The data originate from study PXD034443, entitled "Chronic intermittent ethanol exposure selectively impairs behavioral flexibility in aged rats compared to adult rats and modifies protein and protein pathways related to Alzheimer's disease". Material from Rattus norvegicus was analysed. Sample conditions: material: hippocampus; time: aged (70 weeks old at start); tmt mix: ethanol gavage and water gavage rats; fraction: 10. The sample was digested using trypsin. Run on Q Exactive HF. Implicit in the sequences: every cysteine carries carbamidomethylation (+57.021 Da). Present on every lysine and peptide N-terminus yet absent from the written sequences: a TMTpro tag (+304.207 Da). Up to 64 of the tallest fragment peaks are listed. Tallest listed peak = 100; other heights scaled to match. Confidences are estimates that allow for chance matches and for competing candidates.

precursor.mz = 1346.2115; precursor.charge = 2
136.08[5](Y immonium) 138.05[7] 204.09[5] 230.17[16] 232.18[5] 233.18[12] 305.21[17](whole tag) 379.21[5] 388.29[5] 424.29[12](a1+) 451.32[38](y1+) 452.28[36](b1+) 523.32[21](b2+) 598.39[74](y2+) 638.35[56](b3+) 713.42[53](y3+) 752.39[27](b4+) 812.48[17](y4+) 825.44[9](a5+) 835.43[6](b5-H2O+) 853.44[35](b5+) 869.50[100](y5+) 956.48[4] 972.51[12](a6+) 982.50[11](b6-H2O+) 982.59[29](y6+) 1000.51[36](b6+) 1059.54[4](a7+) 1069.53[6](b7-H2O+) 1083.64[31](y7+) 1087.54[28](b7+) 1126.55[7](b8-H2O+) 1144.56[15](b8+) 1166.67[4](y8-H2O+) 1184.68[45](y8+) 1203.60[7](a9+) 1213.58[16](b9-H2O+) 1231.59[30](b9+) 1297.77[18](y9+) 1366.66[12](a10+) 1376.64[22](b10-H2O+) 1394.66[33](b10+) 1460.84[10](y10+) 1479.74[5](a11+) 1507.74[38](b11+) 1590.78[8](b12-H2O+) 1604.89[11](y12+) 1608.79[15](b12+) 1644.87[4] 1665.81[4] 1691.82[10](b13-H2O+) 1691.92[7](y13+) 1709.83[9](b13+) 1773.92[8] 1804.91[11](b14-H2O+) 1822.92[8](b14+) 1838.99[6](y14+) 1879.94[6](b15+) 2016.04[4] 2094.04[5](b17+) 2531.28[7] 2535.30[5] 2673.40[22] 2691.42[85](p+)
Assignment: FADNTFSGSYITTIGVDFK (confidence 0.99)
Calculated monoisotopic mass: 2690.4089 Da | Precursor error: -0.2 ppm | Intensity explained: 91% | Bonds covered: 18 of 18 | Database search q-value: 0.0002 | From protein: Ras-related protein Rab-35 (Rab35, Q5U316) | Taxon: Rattus norvegicus | Precursor neutral mass: 2690.408 Da | Residues the ladder does not order: none